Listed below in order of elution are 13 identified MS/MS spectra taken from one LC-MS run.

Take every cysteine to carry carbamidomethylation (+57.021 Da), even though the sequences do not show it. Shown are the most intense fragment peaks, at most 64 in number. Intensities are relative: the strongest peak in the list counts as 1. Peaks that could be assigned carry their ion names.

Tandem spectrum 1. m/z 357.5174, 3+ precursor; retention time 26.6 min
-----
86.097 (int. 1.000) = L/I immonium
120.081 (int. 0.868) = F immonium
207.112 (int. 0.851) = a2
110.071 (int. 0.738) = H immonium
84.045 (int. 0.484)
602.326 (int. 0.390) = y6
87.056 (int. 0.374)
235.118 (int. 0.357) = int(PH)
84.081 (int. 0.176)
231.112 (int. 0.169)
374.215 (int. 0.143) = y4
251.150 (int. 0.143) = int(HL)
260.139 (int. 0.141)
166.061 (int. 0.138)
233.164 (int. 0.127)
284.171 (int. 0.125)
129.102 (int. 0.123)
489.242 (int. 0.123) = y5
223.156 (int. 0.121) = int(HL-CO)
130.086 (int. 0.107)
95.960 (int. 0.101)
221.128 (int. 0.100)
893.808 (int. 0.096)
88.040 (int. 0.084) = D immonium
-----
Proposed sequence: SFPHLDAAGR
ID confidence: highly likely, 90%
Could also be: -
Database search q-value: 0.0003

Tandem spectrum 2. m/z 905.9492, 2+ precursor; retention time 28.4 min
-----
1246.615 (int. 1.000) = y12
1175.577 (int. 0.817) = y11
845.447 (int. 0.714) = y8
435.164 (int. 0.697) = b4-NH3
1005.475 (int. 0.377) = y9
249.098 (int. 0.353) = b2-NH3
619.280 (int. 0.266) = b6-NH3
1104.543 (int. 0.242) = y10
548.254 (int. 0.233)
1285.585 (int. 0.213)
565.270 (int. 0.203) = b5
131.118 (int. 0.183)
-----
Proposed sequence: QHDALAAVCPGTVNTTR
ID confidence: highly likely, 90%
Could also be: -
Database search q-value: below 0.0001

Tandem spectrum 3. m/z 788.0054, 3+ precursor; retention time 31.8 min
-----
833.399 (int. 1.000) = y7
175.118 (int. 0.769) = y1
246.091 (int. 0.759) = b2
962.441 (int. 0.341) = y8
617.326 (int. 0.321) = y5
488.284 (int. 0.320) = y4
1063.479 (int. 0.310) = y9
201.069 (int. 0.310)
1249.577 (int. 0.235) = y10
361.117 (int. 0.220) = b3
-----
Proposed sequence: MNDSAAHRDDWTESEELAER
ID confidence: highly likely, 90%
Could also be: -
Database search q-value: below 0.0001

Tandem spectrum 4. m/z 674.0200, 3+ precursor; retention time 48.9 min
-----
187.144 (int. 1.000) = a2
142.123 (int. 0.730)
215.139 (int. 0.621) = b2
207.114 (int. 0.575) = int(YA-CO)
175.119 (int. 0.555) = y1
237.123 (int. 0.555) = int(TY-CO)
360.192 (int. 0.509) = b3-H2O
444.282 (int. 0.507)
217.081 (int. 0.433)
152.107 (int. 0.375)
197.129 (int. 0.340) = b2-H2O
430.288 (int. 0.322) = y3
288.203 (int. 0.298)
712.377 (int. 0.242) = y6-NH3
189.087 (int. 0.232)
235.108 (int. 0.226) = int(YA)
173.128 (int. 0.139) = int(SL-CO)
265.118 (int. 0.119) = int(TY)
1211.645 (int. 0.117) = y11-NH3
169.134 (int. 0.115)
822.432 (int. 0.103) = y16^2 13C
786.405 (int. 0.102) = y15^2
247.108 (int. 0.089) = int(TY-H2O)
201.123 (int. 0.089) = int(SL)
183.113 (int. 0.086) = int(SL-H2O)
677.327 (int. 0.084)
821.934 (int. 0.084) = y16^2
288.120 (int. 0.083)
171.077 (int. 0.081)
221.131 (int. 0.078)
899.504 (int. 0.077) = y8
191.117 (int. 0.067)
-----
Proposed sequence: LTYAGNTASLEGLPSDRVR
ID confidence: highly likely, 90%
Could also be: -
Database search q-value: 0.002

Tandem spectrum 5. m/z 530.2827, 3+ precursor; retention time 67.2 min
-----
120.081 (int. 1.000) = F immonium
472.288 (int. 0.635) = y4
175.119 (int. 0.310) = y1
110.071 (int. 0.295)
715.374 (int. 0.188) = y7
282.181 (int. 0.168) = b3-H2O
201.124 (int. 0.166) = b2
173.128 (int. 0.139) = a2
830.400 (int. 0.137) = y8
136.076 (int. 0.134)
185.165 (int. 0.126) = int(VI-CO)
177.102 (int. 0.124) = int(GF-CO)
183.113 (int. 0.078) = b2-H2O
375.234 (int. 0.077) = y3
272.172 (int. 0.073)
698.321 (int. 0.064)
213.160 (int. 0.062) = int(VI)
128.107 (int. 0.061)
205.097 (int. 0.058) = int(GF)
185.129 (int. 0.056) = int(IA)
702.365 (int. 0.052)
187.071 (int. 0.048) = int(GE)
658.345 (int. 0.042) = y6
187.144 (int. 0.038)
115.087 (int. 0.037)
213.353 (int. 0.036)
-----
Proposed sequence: VTVIAAGFDGGEPSLR
ID confidence: highly likely, 90%
Could also be: -
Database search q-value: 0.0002

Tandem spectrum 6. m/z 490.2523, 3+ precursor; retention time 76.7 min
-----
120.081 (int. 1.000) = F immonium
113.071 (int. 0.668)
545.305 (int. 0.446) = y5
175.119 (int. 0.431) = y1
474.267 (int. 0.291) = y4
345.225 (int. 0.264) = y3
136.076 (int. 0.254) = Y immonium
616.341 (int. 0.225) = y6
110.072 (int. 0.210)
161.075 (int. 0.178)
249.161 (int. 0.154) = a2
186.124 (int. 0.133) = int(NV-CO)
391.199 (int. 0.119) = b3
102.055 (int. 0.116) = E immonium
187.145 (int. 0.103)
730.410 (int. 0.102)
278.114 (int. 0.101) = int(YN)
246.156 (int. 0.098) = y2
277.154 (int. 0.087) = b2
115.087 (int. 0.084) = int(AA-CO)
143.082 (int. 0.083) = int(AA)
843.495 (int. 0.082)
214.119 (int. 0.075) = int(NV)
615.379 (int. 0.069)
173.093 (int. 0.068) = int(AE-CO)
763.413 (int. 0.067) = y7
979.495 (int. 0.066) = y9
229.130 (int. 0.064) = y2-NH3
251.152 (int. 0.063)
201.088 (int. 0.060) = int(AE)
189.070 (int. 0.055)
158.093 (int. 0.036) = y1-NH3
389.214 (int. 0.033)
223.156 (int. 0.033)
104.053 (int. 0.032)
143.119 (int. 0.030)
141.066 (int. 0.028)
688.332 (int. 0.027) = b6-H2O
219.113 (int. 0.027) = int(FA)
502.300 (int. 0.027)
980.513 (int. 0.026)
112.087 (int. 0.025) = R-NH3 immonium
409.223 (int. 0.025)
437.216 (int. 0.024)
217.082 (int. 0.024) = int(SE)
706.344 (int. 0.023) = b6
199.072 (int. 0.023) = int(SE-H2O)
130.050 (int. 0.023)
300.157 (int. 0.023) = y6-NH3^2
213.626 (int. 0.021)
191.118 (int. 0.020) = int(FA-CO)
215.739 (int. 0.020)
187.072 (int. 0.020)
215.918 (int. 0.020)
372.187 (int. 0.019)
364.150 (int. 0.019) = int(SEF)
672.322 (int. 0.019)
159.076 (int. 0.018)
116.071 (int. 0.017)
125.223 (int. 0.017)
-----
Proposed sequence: LYNVSEFAAEVAR
ID confidence: almost certain, 99%
Could also be: -
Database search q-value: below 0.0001
Probably mixed in: GMGELHLDILVDR/3 at m/z 489.93, with b2 = 189.070, y3 = 389.214, y4 = 502.300, y5 = 615.379, y6 = 730.410, y7 = 843.495

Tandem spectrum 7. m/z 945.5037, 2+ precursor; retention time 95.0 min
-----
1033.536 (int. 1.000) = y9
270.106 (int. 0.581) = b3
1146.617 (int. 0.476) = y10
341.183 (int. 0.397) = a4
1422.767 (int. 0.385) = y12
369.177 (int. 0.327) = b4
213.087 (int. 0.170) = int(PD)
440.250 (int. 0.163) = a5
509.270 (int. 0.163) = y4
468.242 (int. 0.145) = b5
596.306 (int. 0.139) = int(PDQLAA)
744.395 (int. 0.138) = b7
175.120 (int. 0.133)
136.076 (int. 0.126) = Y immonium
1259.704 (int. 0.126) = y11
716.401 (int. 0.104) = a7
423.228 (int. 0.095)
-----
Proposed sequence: GPDVVYLIPDQLAAYQK
ID confidence: highly likely, 90%
Could also be: -
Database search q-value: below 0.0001

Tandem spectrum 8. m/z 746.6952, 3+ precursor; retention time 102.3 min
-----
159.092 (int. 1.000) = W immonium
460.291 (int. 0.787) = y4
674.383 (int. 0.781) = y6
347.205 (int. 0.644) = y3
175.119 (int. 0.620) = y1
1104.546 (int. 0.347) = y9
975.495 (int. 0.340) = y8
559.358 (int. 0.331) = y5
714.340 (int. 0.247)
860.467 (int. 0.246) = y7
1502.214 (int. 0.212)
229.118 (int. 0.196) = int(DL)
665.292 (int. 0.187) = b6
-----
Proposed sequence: AAFDLM[Oxidation]PTATVEDWDVIATR
ID confidence: highly likely, 90%
Could also be: -
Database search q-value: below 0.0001

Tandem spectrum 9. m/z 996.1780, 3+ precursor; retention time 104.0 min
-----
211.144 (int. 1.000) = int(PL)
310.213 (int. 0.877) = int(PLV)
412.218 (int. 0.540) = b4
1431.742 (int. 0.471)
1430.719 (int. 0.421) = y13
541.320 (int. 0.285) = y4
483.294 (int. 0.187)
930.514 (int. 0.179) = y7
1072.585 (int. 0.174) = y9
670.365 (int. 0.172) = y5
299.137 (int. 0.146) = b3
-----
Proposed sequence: NSPLVIGLGEGENYLGSDVAAFIEHTRK
ID confidence: highly likely, 90%
Could also be: -
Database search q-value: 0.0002

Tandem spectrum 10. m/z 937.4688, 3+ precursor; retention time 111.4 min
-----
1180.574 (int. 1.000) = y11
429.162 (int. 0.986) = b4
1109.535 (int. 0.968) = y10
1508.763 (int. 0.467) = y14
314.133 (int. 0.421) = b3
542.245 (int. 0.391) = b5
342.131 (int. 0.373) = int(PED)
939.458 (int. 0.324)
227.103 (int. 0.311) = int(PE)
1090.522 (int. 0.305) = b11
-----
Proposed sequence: SPEDLTAFSAAIVSQLAGTTTKEEEKS
ID confidence: highly likely, 90%
Could also be: -
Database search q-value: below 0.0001

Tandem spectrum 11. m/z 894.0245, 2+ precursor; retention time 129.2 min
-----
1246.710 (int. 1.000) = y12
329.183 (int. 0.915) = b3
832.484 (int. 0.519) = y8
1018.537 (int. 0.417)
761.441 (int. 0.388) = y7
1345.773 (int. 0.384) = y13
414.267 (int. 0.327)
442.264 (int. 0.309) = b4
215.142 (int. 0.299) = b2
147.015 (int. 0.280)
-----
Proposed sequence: LTNLVVALMATEIGLTK
ID confidence: highly likely, 90%
Could also be: -
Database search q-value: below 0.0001

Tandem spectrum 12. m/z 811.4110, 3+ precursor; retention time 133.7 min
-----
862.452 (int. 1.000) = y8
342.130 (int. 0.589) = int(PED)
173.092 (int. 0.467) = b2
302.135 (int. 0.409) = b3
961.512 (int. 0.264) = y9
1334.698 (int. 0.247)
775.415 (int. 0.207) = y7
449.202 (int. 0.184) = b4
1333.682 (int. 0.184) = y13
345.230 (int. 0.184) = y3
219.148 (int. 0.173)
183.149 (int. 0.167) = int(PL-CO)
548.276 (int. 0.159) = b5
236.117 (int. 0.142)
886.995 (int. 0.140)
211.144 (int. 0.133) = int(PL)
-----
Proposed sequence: TAEFVPLPEDPAGFVSGMIEGLR
ID confidence: highly likely, 90%
Could also be: -
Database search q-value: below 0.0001

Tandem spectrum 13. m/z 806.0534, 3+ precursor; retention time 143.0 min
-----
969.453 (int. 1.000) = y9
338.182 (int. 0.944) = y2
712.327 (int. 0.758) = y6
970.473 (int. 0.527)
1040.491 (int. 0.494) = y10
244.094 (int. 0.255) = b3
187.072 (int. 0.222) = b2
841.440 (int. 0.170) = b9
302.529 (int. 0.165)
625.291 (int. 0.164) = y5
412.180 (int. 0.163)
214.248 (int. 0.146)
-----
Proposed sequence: DAGASVVQLFDSWAGSLSTADYR
ID confidence: highly likely, 90%
Could also be: -
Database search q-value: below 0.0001

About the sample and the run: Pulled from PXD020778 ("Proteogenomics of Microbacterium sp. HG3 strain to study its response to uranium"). Organism of origin: Microbacterium sp. Digestion: trypsin. The mass spectrometer used for acquisition was Q Exactive HF.